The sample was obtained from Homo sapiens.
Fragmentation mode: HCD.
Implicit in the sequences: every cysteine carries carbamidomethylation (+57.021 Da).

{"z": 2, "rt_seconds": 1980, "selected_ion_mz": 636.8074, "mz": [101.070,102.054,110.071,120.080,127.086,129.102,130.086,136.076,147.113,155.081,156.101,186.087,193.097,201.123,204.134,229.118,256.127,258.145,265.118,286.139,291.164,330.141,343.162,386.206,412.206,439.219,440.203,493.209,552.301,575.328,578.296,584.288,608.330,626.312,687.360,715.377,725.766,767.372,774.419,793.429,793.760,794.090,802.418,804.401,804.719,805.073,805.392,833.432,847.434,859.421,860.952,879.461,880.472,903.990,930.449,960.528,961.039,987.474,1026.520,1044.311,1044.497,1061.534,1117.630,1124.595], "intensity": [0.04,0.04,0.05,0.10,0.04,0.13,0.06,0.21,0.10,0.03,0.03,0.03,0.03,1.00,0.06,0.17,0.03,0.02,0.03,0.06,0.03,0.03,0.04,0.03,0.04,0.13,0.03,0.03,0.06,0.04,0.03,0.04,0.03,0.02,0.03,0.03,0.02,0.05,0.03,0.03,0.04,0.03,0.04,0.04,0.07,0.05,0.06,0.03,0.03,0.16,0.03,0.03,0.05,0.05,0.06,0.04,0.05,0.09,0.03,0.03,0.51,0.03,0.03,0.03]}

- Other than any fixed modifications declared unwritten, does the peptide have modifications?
  Reportable modification: yes; deamidation on N1.

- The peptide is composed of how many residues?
  Residues: 12.

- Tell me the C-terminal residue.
  Residue: lysine (K).

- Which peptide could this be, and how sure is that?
  N[Deamidated]IGGAGSYIYEK, probability 0.99

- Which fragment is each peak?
  201.123: a2+
1044.497: y10+
136.076: imm Y
229.118: b2+
859.421: y7+
129.102: y1-H2O+
439.219: y3+
147.113: y1+
987.474: y9+
930.449: y8+
286.139: b3+
552.301: y4+
130.086: y1-NH3+
343.162: b4+
102.054: imm E
186.087: int GGA
258.145: a3+

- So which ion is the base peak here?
  m/z 201.123: a2+, the first 2 residues (NI), charge 1+, minus CO.

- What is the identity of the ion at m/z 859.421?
  m/z 859.421: y7+, the last 7 residues (GSYIYEK), charge 1+.

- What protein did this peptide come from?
  Cysteine-rich protein 2 (CRIP2, P52943), residues 68 to 79.

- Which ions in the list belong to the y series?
  y1, y3, y4, y7, y8, y9 and y10.